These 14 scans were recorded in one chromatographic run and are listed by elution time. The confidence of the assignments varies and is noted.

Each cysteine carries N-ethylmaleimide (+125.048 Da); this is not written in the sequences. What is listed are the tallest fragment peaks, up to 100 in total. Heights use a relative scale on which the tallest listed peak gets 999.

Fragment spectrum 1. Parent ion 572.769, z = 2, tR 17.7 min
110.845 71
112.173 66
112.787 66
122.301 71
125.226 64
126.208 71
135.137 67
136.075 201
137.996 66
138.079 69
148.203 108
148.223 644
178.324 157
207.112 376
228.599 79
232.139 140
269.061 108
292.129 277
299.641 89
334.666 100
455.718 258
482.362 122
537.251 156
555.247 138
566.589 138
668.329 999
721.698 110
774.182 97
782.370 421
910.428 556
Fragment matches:
Y immonium: 136.075
a2: 207.112
y2: 232.139
b3: 292.129
y6 2+: 334.666
y9 2+: 455.718
y10 2+: 537.251
y6: 668.329
y7: 782.370
y9: 910.428
Likeliest peptide: AYGANPAMHGR
Confidence in the match: high, 99%

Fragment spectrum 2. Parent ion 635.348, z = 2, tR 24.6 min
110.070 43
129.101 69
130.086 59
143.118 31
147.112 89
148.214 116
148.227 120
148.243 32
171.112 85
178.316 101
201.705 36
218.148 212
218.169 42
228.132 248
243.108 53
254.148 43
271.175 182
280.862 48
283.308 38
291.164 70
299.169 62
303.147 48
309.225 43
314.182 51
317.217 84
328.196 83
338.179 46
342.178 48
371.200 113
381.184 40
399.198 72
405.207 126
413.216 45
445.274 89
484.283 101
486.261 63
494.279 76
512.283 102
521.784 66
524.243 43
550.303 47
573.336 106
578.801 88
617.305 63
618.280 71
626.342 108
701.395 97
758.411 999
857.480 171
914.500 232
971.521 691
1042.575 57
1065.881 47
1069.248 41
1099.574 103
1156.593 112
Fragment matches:
y1-H2O: 129.101
y1-NH3: 130.086
a2: 143.118
y1: 147.112
b2: 171.112
y2: 218.148
b3: 228.132
internal GGAG: 243.108
a4: 271.175
b4: 299.169
y3: 317.217
b5-H2O: 338.179
y7-NH3 2+: 371.200
b6: 413.216
y4: 445.274
a7: 484.283
y10 2+: 486.261
b7-H2O: 494.279
b7: 512.283
y11 2+: 521.784
y12 2+: 550.303
y5: 573.336
y13 2+: 578.801
parent-H2O 2+: 626.342
y6: 701.395
y7: 758.411
y8: 857.480
y9: 914.500
y10: 971.521
y11: 1042.575
y12: 1099.574
y13: 1156.593
Likeliest peptide: LGGAGGVGQQQVAK
Confidence in the match: high, 99%

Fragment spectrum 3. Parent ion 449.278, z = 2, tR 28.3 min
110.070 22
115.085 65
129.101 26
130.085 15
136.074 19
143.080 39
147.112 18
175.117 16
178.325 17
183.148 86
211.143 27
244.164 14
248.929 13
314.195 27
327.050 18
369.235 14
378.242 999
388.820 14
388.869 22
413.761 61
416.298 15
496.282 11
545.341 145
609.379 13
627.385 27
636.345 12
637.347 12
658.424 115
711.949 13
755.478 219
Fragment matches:
a2: 115.085
y1-H2O: 129.101
y1-NH3: 130.085
b2: 143.080
y1: 147.112
internal PI-CO: 183.148
internal PI: 211.143
y6-H2O 2+: 369.235
y6 2+: 378.242
y7 2+: 413.761
y3: 416.298
y4: 545.341
y5: 658.424
y6: 755.478
Likeliest peptide: AAPIERIK
Confidence in the match: high, 99%

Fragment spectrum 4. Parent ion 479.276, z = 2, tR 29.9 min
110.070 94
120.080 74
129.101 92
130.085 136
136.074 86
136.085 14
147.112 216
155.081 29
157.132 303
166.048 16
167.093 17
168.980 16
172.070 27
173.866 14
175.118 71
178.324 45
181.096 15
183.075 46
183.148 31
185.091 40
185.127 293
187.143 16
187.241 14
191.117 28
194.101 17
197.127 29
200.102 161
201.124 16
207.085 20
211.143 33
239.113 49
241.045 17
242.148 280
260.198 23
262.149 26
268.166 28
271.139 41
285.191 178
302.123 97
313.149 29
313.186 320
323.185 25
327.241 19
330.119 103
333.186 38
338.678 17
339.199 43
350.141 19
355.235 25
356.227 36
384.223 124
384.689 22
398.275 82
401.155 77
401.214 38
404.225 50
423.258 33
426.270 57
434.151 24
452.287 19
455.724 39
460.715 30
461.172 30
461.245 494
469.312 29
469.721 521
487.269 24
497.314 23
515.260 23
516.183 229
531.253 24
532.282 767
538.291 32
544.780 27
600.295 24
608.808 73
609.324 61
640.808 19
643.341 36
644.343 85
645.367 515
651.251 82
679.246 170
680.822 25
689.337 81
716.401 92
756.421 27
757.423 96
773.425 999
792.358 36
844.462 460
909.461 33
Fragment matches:
a2: 157.132
y1: 175.118
b2: 185.127
internal AGA: 200.102
b3: 242.148
y2: 262.149
internal AGAA: 271.139
a4: 285.191
b4: 313.186
y7 2+: 323.185
y3: 333.186
a5: 398.275
y4: 404.225
b5: 426.270
y5: 461.245
a6: 469.312
b6: 497.314
y6-NH3: 515.260
y6: 532.282
y7: 645.367
y8: 716.401
y9: 773.425
y10: 844.462
Likeliest peptide: IAGALAGAASR
Confidence in the match: high, 99%

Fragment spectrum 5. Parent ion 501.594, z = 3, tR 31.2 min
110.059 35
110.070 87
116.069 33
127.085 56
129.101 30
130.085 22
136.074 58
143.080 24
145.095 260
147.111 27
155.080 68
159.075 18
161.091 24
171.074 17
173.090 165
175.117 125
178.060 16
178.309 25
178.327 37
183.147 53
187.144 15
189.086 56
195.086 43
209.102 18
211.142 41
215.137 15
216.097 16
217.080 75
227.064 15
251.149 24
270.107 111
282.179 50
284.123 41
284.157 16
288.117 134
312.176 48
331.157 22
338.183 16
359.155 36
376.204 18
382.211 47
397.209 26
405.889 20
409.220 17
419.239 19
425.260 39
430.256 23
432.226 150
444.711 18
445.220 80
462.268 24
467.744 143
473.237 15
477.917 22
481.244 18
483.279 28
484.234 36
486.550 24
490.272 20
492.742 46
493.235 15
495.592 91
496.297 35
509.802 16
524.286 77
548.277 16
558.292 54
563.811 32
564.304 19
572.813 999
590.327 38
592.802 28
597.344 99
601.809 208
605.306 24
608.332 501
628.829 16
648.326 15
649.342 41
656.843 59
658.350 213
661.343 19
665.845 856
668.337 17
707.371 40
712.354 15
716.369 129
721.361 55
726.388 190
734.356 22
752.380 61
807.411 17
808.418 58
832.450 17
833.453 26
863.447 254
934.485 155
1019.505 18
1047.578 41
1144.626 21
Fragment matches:
H immonium: 110.070
a2: 145.095
b2-H2O: 155.080
b2: 173.090
y1: 175.117
internal PL-CO: 183.147
internal TD-CO: 189.086
internal AH: 209.102
internal PL: 211.142
internal TD: 217.080
internal IH: 251.149
b3-H2O: 270.107
internal APL: 282.179
internal DAP: 284.123
b3: 288.117
y2: 312.176
b4: 359.155
internal DAPL: 397.209
y11 3+: 405.889
internal PLAH: 419.239
y3: 425.260
y7 2+: 432.226
b9-H2O 2+: 444.711
y8 2+: 467.744
y13 3+: 477.917
parent-H2O 3+: 495.592
y4: 496.297
y9 2+: 524.286
internal PLAHE: 548.277
y10-H2O 2+: 563.811
y10-NH3 2+: 564.304
y10 2+: 572.813
y5: 597.344
y11 2+: 608.332
y12-H2O 2+: 656.843
y12 2+: 665.845
y13-H2O 2+: 707.371
y13 2+: 716.369
y6: 726.388
y7: 863.447
y8: 934.485
y9: 1047.578
y10: 1144.626
Likeliest peptide: ATDAPLAHETAIHR
Confidence in the match: high, 99%

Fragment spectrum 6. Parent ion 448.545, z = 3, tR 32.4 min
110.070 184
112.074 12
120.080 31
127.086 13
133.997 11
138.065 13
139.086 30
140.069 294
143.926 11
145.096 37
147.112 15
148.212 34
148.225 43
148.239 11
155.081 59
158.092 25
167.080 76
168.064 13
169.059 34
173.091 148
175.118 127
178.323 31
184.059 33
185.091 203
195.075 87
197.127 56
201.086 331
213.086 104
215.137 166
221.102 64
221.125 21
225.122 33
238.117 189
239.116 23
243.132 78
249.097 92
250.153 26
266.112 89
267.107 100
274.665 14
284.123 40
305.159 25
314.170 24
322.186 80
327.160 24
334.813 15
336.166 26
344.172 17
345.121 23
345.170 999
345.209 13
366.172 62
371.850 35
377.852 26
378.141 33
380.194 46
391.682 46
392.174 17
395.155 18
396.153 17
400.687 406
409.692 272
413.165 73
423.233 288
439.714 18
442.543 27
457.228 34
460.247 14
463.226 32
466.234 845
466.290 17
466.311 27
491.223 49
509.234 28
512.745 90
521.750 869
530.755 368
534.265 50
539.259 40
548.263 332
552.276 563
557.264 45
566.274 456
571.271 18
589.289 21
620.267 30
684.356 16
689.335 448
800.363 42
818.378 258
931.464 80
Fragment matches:
H immonium: 110.070
F immonium: 120.080
internal TA-CO: 145.096
internal TA-H2O: 155.081
y1-NH3: 158.092
internal TA: 173.091
y1: 175.118
a2: 185.091
b2-H2O: 195.075
internal AE: 201.086
b2: 213.086
internal EL-CO: 215.137
internal EL-H2O: 225.122
internal EH-CO: 239.116
internal EL: 243.132
internal EH-H2O: 249.097
b3-H2O: 266.112
internal EH: 267.107
b3: 284.123
y2-NH3: 305.159
internal AEL: 314.170
y2: 322.186
y5-H2O 2+: 336.166
y5 2+: 345.170
y9 3+: 377.852
internal EHE-H2O: 378.141
internal LEH: 380.194
b4-H2O: 395.155
internal EHE: 396.153
y6-H2O 2+: 400.687
y6 2+: 409.692
b4: 413.165
y3: 423.233
parent-H2O 3+: 442.543
y7-H2O 2+: 457.228
y7 2+: 466.234
internal ELEH: 509.234
y8-H2O 2+: 521.750
y8 2+: 530.755
y4-H2O: 534.265
y4: 552.276
y9-H2O 2+: 557.264
y9 2+: 566.274
y5: 689.335
y6-H2O: 800.363
y6: 818.378
y7: 931.464
Likeliest peptide: [-18.0106]-ETAELEHETFR
Confidence in the match: medium, 70%

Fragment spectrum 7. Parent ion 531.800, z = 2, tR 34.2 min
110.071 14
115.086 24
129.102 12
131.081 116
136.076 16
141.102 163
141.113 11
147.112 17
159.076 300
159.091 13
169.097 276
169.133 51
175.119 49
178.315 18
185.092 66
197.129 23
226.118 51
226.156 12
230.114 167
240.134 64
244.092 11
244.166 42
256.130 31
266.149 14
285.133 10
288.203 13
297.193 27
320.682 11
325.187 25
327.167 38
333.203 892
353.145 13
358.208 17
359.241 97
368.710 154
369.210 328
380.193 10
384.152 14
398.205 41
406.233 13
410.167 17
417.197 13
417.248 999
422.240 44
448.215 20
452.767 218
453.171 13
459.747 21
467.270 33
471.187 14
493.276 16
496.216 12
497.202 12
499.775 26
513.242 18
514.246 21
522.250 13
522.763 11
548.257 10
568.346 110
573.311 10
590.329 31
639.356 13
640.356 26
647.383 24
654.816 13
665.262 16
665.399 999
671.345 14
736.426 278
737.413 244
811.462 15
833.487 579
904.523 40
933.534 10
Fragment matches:
y1-H2O: 129.102
a2: 131.081
internal AP-CO: 141.102
y1: 147.112
b2: 159.076
internal AP: 169.097
y2-H2O: 226.156
b3: 230.114
internal AAP: 240.134
y2: 244.166
internal PAP: 266.149
internal PLN: 325.187
b4: 327.167
y6 2+: 333.203
y3: 358.208
b5-H2O: 380.193
b5: 398.205
y8 2+: 417.248
internal PPLN: 422.240
y9 2+: 452.767
y5: 568.346
internal PAPPLN: 590.329
y6: 665.399
y8: 833.487
y9: 904.523
Likeliest peptide: SAAPAPPLNPK
Confidence in the match: high, 99%

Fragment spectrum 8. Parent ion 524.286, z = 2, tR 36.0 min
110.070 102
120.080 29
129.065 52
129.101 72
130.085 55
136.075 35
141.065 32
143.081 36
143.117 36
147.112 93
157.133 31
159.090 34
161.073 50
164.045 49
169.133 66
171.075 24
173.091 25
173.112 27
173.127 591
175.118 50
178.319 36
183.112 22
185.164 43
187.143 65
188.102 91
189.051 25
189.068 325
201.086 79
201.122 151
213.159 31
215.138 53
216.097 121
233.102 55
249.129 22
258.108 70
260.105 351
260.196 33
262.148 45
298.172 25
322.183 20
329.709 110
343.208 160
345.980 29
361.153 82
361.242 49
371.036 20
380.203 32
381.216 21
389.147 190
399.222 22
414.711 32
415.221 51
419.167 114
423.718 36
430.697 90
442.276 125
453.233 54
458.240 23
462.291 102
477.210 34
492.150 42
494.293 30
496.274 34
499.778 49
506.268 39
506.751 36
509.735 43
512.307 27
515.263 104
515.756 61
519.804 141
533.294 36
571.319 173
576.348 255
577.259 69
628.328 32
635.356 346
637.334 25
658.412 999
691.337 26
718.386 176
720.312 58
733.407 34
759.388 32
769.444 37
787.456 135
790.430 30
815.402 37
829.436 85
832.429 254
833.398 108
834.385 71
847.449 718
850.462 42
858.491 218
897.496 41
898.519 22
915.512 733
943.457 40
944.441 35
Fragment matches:
y1-H2O: 129.101
y1-NH3: 130.085
y1: 147.112
a2: 161.073
b2: 189.068
internal GAE: 258.108
b3: 260.105
y2: 260.196
y6 2+: 329.709
a4: 361.153
y3: 361.242
b4: 389.147
internal PVTT: 399.222
y4: 462.291
internal PVTTI: 512.307
parent-NH3 2+: 515.263
y6: 658.412
y7-H2O: 769.444
y7: 787.456
y8: 858.491
y9-H2O: 897.496
y9: 915.512
Likeliest peptide: MGAEPVTTIK selected as M+1
Confidence in the match: fairly high, 90%

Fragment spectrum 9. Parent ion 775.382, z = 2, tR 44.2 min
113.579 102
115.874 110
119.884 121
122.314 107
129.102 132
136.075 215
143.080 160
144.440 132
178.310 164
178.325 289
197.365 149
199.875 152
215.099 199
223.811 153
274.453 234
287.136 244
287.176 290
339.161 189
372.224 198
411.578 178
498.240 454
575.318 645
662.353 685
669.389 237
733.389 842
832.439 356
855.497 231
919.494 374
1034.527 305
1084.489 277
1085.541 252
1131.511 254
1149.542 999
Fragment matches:
y1-H2O: 129.102
b2: 143.080
b4: 287.136
y5: 575.318
y6: 662.353
y7-CH4SO: 669.389
y7: 733.389
y9-CH4SO: 855.497
y9: 919.494
y10: 1034.527
y11-CH4SO: 1085.541
y11: 1149.542
Likeliest peptide: AASGIDDSVASPAM[+15.9949]IK selected as M+1
Confidence in the match: fairly high, 95%

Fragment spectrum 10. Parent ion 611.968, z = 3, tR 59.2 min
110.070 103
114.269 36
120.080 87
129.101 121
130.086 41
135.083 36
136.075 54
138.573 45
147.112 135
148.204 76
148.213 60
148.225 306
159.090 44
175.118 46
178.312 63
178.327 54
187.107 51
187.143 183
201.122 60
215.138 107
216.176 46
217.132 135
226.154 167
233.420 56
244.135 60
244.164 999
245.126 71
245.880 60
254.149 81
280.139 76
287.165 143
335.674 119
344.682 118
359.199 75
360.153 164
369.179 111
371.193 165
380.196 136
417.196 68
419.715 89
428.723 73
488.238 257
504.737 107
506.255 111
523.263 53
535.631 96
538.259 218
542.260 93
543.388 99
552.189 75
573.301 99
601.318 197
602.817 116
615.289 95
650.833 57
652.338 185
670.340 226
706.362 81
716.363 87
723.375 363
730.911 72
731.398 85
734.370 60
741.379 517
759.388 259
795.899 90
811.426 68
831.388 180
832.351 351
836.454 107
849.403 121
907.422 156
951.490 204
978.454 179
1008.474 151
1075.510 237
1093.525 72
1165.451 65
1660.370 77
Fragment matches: none made
Likeliest peptide: none found

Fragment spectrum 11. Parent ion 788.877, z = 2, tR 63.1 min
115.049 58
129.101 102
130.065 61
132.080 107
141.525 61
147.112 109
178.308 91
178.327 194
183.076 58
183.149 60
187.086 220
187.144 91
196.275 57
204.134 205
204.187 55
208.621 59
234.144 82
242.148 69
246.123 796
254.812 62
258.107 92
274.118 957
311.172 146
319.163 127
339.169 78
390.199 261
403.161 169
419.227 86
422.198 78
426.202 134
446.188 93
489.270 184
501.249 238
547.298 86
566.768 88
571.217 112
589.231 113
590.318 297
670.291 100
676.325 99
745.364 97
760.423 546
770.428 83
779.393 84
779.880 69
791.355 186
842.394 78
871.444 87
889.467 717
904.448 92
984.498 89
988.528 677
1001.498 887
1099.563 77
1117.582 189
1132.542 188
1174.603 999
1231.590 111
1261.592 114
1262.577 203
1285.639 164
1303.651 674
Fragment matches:
y1-H2O: 129.101
y1: 147.112
y2: 204.134
a2: 246.123
b2: 274.118
y3: 319.163
y4: 390.199
b3: 403.161
y5: 489.270
b5-H2O: 571.217
b5: 589.231
y6: 590.318
b6-H2O: 670.291
y14 2+: 745.364
y8: 760.423
parent-H2O 2+: 779.880
y9-H2O: 871.444
y9: 889.467
y10: 988.528
y11-H2O: 1099.563
y11: 1117.582
y12: 1174.603
y13-H2O: 1285.639
y13: 1303.651
Likeliest peptide: SWEGEVEGLTVADGK
Confidence in the match: high, 99%

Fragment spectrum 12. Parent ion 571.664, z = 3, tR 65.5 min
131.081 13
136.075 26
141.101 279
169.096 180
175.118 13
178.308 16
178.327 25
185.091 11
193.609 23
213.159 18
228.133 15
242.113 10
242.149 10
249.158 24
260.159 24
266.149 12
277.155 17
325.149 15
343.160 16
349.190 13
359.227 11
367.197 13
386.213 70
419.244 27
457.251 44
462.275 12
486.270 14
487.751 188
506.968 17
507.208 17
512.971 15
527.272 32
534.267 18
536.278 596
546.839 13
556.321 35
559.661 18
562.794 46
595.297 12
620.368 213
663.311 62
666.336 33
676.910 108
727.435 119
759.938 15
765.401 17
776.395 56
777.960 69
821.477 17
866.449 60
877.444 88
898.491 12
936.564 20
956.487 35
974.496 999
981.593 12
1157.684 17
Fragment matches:
a2: 131.081
y1: 175.118
y4 2+: 193.609
b3-H2O: 242.113
b4-H2O: 343.160
y4: 386.213
y5: 457.251
y11 2+: 546.839
y6: 556.321
y12 2+: 620.368
y13 2+: 676.910
y14 2+: 727.435
y15 2+: 777.960
y16 2+: 821.477
y10: 936.564
Likeliest peptide: ASTTIFRPGLLVAPGGR
Confidence in the match: high, 99%

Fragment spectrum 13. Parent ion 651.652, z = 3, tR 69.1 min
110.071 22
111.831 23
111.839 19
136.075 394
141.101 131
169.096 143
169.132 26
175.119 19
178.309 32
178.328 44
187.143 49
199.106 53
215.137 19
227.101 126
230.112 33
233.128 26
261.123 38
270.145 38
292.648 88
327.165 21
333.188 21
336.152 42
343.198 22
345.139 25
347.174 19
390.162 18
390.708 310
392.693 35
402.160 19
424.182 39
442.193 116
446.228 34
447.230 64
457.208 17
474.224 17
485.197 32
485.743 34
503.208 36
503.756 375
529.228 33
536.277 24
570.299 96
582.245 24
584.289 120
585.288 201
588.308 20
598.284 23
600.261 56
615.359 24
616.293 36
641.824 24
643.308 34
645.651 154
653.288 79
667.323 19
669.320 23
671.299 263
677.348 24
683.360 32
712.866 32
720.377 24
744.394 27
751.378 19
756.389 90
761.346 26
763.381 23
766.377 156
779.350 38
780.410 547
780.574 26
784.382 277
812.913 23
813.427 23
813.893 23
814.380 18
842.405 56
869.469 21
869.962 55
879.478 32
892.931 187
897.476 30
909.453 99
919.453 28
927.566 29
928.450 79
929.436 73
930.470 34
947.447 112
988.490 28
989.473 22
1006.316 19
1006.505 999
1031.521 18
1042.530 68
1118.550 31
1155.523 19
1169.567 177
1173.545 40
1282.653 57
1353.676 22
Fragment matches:
H immonium: 110.071
Y immonium: 136.075
a2: 141.101
b2: 169.096
y1: 175.119
internal PE-CO: 199.106
internal PE: 227.101
internal ATG: 230.112
internal YP-CO: 233.128
internal YP: 261.123
b3: 270.145
y5 2+: 292.648
b4: 327.165
y3: 333.188
internal SAAL: 343.198
internal ATGD: 345.139
y7 2+: 390.708
b5-H2O: 424.182
b5: 442.193
y8-H2O 2+: 446.228
y4: 447.230
y9 2+: 503.756
b6: 529.228
b7-H2O: 582.245
y5: 584.289
y10 2+: 585.288
b7: 600.261
y11 2+: 641.824
a8: 643.308
parent-H2O 3+: 645.651
b8-H2O: 653.288
b8: 671.299
y12 2+: 677.348
y6: 683.360
y13 2+: 712.866
y14 2+: 756.389
y7-NH3: 763.381
b9-H2O: 766.377
y7: 780.410
b9: 784.382
y15 2+: 813.893
y16 2+: 842.405
y17 2+: 892.931
y8: 909.453
a10: 919.453
y18 2+: 928.450
b10-H2O: 929.436
b10: 947.447
y9-H2O: 988.490
y9-NH3: 989.473
y9: 1006.505
b12-H2O: 1155.523
y10: 1169.567
b12: 1173.545
y11: 1282.653
Likeliest peptide: PATGDSAALYPEPVHNTGR
Confidence in the match: high, 99%

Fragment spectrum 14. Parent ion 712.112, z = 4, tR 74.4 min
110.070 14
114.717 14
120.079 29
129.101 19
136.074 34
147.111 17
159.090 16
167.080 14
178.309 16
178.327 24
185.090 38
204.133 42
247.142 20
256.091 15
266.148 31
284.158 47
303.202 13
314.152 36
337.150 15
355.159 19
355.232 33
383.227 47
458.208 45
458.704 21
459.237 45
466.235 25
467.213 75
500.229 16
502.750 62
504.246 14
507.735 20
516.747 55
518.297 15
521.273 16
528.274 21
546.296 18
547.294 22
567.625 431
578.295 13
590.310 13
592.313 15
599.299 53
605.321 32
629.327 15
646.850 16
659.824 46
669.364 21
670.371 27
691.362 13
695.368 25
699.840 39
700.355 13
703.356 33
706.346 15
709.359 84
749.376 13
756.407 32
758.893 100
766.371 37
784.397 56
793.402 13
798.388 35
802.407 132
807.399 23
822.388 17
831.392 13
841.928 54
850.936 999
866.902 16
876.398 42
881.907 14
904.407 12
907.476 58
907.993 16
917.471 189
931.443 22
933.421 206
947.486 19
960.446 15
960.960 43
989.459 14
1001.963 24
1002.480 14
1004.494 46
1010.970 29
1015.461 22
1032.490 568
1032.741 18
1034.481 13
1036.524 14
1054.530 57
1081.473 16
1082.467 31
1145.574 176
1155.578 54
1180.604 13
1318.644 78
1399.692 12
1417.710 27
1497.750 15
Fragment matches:
H immonium: 110.070
F immonium: 120.079
y1-H2O: 129.101
Y immonium: 136.074
y1: 147.111
W immonium: 159.090
internal PS-H2O: 167.080
internal PS: 185.090
y2: 204.133
internal PSV-H2O: 266.148
internal PSV: 284.158
y3: 303.202
internal PSVV: 383.227
b9-H2O 2+: 458.208
b9-NH3 2+: 458.704
y8 2+: 459.237
b9 2+: 467.213
b5: 500.229
y4-NH3: 504.246
b10 2+: 516.747
y4: 521.273
y15 3+: 567.625
y10 2+: 578.295
y5: 592.313
b6: 599.299
y16 3+: 605.321
y11 2+: 659.824
y12-H2O 2+: 700.355
b14-NH3 2+: 706.346
y12 2+: 709.359
y13 2+: 758.893
y14-H2O 2+: 793.402
y14 2+: 802.407
y15-H2O 2+: 841.928
y15 2+: 850.936
b8: 876.398
y16 2+: 907.476
y8: 917.471
b9: 933.421
a10: 1004.494
b10-NH3: 1015.461
b10: 1032.490
y9-H2O: 1036.524
y9: 1054.530
b11: 1145.574
y10: 1155.578
y11: 1318.644
y12-H2O: 1399.692
y12: 1417.710
Likeliest peptide: TGFGHVNYGVIPSVVYTHPEVAW[+31.9898]VGK
Confidence in the match: fairly high, 90%

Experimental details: Organisms in this study: Yarrowia lipolytica and Rhodotorula toruloides. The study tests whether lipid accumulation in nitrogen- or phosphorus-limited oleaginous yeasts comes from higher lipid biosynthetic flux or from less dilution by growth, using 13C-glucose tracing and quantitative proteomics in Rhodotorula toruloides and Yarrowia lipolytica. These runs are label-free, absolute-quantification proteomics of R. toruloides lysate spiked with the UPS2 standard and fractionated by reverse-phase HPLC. The sample: strain: IFO0880; material: cells; method: label-free data-dependent acquisition, Orbitrap Fusion Lumos. Proteolytic enzyme: trypsin. Peptide fragmentation: HCD.